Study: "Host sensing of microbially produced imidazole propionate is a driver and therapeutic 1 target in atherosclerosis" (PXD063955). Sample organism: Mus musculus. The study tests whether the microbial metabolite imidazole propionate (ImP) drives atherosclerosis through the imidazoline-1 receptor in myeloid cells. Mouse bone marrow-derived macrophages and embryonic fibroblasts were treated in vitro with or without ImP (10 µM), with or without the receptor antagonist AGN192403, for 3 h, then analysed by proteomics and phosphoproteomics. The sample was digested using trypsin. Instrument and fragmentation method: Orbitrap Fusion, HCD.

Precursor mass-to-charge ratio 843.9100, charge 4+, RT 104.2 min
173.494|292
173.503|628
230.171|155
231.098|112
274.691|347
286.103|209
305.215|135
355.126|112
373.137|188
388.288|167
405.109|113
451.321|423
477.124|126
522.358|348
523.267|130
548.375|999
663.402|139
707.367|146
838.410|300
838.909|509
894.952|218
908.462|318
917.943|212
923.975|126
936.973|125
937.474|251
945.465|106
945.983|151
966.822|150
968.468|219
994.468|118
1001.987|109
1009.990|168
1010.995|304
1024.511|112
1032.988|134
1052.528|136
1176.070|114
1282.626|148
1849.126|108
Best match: [+304.2071]-ELENRPQENTC[+57.0215]ITETTEAC[+57.0215]EDPK[+304.2071] - 0.90
Modified residues: a TMTpro tag on the N-terminus, carbamidomethylation on C11, carbamidomethylation on C19 and a TMTpro tag on K23; Error: +0.1 ppm; Bonds covered: 6 of 22; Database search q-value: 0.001; From protein: DnaJ homolog subfamily C member 21 (Dnajc21, E9Q8D0); Protein positions: 426-448; Precursor neutral mass: 3371.611 Da
Peak annotations: 548.375 -> y2, 838.909 -> b11++ 13C, 451.321 -> y1, 274.691 -> y2++, 838.410 -> b11++, 894.952 -> b12++, 1009.990 -> b14++, 663.402 -> y3, 305.215 -> intact tag, 405.109 -> internal C[+57.0215]ED